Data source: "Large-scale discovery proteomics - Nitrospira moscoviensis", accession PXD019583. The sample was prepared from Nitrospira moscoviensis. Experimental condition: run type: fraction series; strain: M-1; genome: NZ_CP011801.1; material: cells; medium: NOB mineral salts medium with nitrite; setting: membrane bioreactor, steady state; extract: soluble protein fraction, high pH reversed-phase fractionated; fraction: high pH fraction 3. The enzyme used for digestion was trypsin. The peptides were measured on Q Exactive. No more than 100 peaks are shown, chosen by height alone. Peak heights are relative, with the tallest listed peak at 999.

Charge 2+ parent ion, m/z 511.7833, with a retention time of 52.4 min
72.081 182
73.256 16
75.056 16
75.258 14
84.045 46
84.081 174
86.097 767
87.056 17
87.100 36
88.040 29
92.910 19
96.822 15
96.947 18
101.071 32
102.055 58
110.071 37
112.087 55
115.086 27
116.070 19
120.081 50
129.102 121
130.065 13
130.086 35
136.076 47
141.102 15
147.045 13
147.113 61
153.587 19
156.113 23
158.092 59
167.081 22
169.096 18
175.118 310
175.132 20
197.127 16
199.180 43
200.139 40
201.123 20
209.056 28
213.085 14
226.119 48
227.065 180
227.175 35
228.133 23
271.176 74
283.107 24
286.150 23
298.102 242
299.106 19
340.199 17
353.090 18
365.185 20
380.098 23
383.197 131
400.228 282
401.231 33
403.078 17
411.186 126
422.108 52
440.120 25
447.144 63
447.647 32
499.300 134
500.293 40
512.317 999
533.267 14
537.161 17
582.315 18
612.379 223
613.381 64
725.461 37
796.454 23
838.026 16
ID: EN[-17.0265]AILVPQR
Match probability: 0.75
Observed mass: 1021.552 Da
Assigned peaks: [(175.118, "y1 +R"), (400.228, "y3 +PQ"), (499.300, "y4 +V"), (612.379, "y5 +L"), (725.461, "y6 +I"), (227.065, "b2 +EN[-17.0265]"), (298.102, "b3 +A"), (411.186, "b4 +I"), (158.092, "y1-NH3"), (286.150, "y2-NH3"), (209.056, "b2-H2O"), (102.055, "a1"), (197.127, "internal VP"), (199.180, "internal IL-CO"), (226.119, "internal PQ"), (227.175, "internal IL"), (72.081, "immonium V"), (84.045, "immonium E-H2O"), (86.097, "immonium L/I"), (101.071, "immonium Q"), (112.087, "immonium R-NH3"), (87.100, "immonium L/I M+1"), (299.106, "b3 M+1"), (401.231, "y3 M+1"), (613.381, "y5 M+1")]